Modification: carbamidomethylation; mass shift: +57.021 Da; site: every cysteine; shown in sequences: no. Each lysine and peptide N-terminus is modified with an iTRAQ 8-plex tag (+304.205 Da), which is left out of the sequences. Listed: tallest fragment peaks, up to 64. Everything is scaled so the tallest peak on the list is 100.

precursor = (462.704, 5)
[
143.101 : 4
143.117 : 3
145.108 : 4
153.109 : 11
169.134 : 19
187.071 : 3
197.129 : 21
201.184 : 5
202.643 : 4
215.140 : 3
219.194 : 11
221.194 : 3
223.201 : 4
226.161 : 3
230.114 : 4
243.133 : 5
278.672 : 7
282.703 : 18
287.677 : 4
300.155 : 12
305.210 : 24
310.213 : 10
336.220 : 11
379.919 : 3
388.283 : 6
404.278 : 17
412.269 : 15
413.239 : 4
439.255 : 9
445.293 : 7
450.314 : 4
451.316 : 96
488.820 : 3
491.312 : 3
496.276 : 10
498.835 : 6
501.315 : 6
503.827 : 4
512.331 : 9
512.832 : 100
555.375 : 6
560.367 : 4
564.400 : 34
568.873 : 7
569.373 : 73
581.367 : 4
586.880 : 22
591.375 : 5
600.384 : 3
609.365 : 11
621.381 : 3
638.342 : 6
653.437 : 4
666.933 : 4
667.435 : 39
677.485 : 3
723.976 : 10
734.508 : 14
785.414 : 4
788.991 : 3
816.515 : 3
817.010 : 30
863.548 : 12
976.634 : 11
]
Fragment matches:
451.32: y1
226.16: y1 2+
564.40: y2
282.70: y2 2+
677.49: y3
734.51: y4
863.55: y5
976.63: y6
488.82: y6 2+
586.88: y8 2+
404.28: b1
491.31: b2
512.83: b4 2+
569.37: b5 2+
667.44: b7 2+
723.98: b8 2+
817.01: b10 2+
503.83: b4-H2O 2+
560.37: b5-H2O 2+
169.13: internal PV-CO
187.07: internal EG
197.13: internal PV
215.14: internal IE-CO
243.13: internal IE
300.16: internal IEG
310.21: internal LPV
413.24: internal IEGL
439.26: internal PVIE
496.28: internal PVIEG
621.38: internal STK
305.21: intact tag
Best candidate: VSTKLPVIEGLLK (prob. 0.99)
Modifications: only the fixed ones
Molecular formula: C86[13C]21H189N24[15N]3O27
Matched intensity: 76%
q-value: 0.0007
Source protein: Phosphoglycerate kinase (PTTT1_LOCUS21198, A0A8J9S5R0)

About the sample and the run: Sample from Phaeodactylum tricornutum. Sample details: material: cells. The peptides result from digestion with trypsin. MS/MS acquired on LTQ Orbitrap Velos.